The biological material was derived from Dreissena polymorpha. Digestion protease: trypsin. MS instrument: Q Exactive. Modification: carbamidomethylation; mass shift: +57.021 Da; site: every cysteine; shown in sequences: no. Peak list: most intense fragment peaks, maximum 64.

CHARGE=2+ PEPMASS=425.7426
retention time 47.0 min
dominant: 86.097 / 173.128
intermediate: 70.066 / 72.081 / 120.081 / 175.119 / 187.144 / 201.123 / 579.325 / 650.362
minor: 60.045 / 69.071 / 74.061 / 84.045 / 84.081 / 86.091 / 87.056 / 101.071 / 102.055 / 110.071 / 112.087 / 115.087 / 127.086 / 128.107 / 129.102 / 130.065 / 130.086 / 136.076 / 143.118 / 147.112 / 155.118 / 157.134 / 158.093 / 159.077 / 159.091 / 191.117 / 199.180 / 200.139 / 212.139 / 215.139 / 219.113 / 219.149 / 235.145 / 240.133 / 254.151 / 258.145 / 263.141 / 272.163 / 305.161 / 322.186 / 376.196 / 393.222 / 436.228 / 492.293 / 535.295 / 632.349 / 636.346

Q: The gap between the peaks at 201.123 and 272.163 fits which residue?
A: Observed 71.040, residue mass 71.037, matched to alanine (A).

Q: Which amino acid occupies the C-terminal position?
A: The residue is arginine (R).

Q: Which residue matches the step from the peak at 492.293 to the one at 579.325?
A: Taking the difference yields 87.032, in agreement with serine (S), residue mass 87.032.

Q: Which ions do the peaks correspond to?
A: 175.12 -> y1 +R, 322.19 -> y2 +F, 393.22 -> y3 +A, 492.29 -> y4 +V, 579.33 -> y5 +S, 650.36 -> y6 +A, 201.12 -> b2 +SL, 272.16 -> b3 +A, 158.09 -> y1-NH3, 305.16 -> y2-NH3, 376.20 -> y3-NH3, 632.35 -> y6-H2O, 254.15 -> b3-H2O, 60.05 -> a1, 173.13 -> a2, 159.08 -> int(AS), 191.12 -> int(AF-CO), 219.11 -> int(AF), 240.13 -> int(ASV-H2O), 258.15 -> int(ASV), 72.08 -> Imm-V, 86.10 -> Imm-L/I, 112.09 -> Imm-R-NH3, 120.08 -> Imm-F

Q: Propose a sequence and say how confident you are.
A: SLASVAFR
Est. probability: 0.99
Alternatives: none

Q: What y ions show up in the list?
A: y1, y2, y3, y4, y5 and y6.

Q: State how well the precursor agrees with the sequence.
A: The calculated m/z comes out at 425.7427, for an error of -0.2 ppm.

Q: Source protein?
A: GPI inositol-deacylase (DPMN_034454, A0A9D4RK40), residues 99 to 106.

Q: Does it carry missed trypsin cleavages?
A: It has none.